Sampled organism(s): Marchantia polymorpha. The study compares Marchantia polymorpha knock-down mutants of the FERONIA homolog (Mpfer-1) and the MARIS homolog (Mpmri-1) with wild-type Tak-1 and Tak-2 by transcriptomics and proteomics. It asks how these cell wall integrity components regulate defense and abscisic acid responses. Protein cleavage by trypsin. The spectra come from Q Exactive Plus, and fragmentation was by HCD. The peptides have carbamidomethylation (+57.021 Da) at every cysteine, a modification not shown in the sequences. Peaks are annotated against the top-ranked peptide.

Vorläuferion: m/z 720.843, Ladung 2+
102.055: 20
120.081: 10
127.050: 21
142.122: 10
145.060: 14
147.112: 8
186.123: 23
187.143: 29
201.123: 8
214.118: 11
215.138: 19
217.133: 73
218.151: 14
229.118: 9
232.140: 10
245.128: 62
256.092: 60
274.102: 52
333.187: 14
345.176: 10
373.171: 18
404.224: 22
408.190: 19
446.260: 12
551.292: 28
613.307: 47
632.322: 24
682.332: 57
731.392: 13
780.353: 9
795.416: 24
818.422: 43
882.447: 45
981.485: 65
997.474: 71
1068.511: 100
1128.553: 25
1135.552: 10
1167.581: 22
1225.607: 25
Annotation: y10 = 1068.511, y9 = 997.474, b3-18 = 256.092, y6 = 682.332, b3 = 274.102, y8 = 882.447, y5 = 551.292, y7 = 795.416, y11 = 1167.581, y4 = 404.224, b2-18 = 127.050, imm. E = 102.055, b4 = 373.171, y3 = 333.187, b2 = 145.060, a4 = 345.176, imm. F = 120.081, y2 = 232.140, int(EV) = 229.118, int(SI) = 201.123
ID: GSEVADSIMFATGR
ID confidence: secure, 99%
Mods: none | Theoretical neutral mass: 1439.6715 Da | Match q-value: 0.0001 | Precursor neutral mass: 1439.671 Da